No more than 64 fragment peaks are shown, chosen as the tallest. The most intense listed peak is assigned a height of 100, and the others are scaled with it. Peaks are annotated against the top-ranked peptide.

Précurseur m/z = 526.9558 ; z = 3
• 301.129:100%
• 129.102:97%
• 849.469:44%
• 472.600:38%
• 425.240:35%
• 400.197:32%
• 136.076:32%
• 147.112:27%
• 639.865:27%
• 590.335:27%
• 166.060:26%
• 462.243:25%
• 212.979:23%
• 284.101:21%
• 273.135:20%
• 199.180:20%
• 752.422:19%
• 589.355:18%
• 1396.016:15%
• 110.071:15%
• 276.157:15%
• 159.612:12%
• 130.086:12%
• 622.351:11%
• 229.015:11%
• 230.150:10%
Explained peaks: y1 (147.112); y2 (276.157); y5 (589.355); y6 (752.422); y7 (849.469); y7++ (425.240); y10++ (590.335); y11++ (639.865); y12+++ (472.600); b2 (301.129); b3 (400.197); y1-H2O (129.102); y1-NH3 (130.086); a2 (273.135); internal-TK (230.150); H immonium (110.071); Y immonium (136.076)
Top candidate: YHVTTKPYTIVEK
ID confidence: 99%
Runners-up: n/a
Elemental formula: C74H115N17O21; Explained intensity: 77%; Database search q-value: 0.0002; Species: Bos taurus; Observed mass: 1577.846 Da

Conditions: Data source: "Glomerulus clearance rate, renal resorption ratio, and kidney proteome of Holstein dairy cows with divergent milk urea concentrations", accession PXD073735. The sample comes from Bos taurus. Recorded for this sample: strain: German Holstein; material: kidney cortex and medulla; medium: total mixed ration, 15% crude protein. Protein digestion was performed with trypsin. Mass spectrometer: Q Exactive HF.